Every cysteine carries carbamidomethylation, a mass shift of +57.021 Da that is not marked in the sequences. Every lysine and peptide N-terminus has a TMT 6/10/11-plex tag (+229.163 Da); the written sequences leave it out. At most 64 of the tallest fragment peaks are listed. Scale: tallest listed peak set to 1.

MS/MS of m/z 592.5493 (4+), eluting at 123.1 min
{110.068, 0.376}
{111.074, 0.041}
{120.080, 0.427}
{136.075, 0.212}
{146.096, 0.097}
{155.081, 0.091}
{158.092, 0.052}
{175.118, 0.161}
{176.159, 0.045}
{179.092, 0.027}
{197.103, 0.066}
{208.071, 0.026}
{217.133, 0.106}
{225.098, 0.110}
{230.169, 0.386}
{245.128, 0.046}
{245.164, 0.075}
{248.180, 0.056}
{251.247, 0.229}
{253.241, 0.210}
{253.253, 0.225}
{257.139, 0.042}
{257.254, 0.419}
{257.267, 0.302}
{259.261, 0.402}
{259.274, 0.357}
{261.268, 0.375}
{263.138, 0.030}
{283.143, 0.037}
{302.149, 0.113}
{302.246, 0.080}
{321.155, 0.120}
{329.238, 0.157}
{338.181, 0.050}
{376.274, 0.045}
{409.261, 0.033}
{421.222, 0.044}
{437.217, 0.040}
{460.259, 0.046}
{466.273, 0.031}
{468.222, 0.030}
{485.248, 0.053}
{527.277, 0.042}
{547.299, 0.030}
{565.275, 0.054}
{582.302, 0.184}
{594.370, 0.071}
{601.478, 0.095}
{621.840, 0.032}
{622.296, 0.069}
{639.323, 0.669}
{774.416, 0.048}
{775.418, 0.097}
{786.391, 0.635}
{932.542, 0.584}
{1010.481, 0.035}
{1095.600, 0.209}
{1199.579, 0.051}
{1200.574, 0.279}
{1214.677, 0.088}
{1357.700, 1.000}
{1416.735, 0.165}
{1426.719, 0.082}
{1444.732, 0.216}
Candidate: TEKDYFDSHFGPFYR
ID confidence: 0.99
Also possible: none
PTMs: only the fixed ones | Molecular formula: C106[13C]8H157N23[15N]2O30 | Calculated monoisotopic mass: 2366.1737 Da | Error: -2.4 ppm | Intensity explained: 57% | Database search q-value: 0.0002 | Organism: Mytilus galloprovincialis | Order not shown by the fragments: T1-E2
Peak assignments: F immonium 120.080; Y immonium 136.075; GP internal 155.081; y1-NH3 158.092; y1 175.118; SH-CO internal 197.103; PF-CO internal 217.133; SH internal 225.098; intact tag 230.169; PF internal 245.128; y4-NH3²⁺ 283.143; FGP internal 302.149; y2-NH3 321.155; y2 338.181; b3²⁺ 409.261; b2 460.259; y3-NH3 468.222; y3 485.248; y4-NH3 565.275; y4 582.302; b6²⁺ 621.840; y5-NH3 622.296; y5 639.323; y6 786.391; b4 932.542; y8 1010.481; b5 1095.600; b7 1357.700; a8 1416.735; b8-H2O 1426.719; b8 1444.732

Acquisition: This sample is of Mytilus galloprovincialis origin. Recorded for this sample: material: oocytes; multiplexed conditions: seawater control, DMSO 1.5 M, ethylene glycol 1.5 M, each cryoprotectant with flash freezing or monitored slow freezing; fraction: 5. The proteins were cleaved with trypsin. Spectra from LTQ Orbitrap Elite.